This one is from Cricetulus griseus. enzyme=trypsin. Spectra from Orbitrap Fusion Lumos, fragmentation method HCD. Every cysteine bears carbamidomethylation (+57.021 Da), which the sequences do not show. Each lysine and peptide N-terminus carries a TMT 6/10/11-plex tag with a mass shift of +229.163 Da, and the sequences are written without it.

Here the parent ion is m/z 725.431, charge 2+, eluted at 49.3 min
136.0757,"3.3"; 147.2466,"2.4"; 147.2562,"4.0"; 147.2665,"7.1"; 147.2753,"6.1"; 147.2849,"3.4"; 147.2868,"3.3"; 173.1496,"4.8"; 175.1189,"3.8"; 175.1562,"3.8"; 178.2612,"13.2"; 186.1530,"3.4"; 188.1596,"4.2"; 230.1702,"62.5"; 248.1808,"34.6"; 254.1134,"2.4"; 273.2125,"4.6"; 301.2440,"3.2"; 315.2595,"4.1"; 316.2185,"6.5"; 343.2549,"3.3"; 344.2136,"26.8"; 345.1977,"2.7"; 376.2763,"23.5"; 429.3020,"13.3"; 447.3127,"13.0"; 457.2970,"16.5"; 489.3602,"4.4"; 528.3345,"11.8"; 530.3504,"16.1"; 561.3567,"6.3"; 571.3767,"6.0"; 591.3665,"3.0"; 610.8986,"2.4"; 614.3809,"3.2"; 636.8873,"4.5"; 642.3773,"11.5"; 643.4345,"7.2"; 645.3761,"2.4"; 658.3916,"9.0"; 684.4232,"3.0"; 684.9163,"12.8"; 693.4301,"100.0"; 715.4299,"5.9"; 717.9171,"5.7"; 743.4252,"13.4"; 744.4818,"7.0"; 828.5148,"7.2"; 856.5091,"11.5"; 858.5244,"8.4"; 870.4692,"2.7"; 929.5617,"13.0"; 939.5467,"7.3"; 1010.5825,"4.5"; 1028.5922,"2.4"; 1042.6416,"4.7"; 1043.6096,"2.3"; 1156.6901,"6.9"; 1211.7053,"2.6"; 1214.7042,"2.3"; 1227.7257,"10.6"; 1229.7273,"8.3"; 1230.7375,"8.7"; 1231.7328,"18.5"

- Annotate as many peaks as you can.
  376.2763 -> y1 +K, 447.3127 -> y2 +A, 344.2136 -> b1 +N, 457.2970 -> b2 +I, 528.3345 -> b3 +A, 642.3773 -> b4 +N, 743.4252 -> b5 +T, 856.5091 -> b6 +L, 530.3504 -> y3-CH4SO, 643.4345 -> y4-CH4SO, 744.4818 -> y5-CH4SO, 858.5244 -> y6-CH4SO, 929.5617 -> y7-CH4SO, 1042.6416 -> y8-CH4SO, 939.5467 -> b7-CH4SO, 1010.5825 -> b8-CH4SO, 316.2185 -> a1, 429.3020 -> a2, 614.3809 -> a4, 715.4299 -> a5, 828.5148 -> a6, 693.4301 -> precursor-CH4SO 2+, 230.1702 -> whole tag

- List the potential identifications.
  NIANTLM(+15.99)AK, 0.99

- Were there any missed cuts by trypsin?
  The peptide contains none.

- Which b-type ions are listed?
  b1, b2, b3, b4, b5 and b6.

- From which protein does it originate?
  Pre-mRNA-processing factor 6 (LOC100767706, A0A8C2MW44), residues 794 to 802; number of other genes with the same peptide: 1.